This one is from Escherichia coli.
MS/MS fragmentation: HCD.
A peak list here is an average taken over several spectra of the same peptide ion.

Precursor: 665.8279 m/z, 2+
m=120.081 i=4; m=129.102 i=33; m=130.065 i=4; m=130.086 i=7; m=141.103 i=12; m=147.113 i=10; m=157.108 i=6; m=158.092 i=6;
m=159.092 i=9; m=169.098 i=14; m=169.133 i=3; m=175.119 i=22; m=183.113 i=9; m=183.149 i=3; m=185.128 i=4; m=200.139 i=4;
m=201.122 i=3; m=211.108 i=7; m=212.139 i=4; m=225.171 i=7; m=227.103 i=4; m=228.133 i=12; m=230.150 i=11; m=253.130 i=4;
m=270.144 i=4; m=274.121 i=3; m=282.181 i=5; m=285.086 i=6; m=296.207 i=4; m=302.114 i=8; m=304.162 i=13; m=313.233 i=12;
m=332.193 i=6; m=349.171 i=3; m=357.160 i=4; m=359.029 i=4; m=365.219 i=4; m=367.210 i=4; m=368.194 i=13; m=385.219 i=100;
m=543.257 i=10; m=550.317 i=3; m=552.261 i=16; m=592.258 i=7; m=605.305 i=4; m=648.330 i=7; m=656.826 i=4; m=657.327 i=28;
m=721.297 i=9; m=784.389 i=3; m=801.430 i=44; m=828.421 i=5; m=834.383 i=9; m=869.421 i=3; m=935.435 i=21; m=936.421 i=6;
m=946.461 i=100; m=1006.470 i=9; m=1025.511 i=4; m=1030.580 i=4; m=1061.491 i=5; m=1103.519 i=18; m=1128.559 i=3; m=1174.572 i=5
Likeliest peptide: LNPATLENESDK
Probability: 99%
Alternative assignments: none found
PTMs: none; Explained intensity: 25%; Protein match: Probable dehydratase YbiW (ybiW, P75793); Taxon: Escherichia coli; Residues whose order the peaks leave open: L1-N2, N8-E9, S10-D11
Assignments: 147.11 is y1; 349.17 is y3; 592.26 is y5; 721.30 is y6; 834.38 is y7; 935.44 is y8; 1006.47 is y9; 1103.52 is y10; 552.26 is y10++; 228.13 is b2; 129.10 is y1-H2O; 130.09 is y1-NH3; 543.26 is y10-H2O++; 211.11 is b2-NH3; 200.14 is a2; 656.83 is prec-H2O++; 270.14 is internal-PAT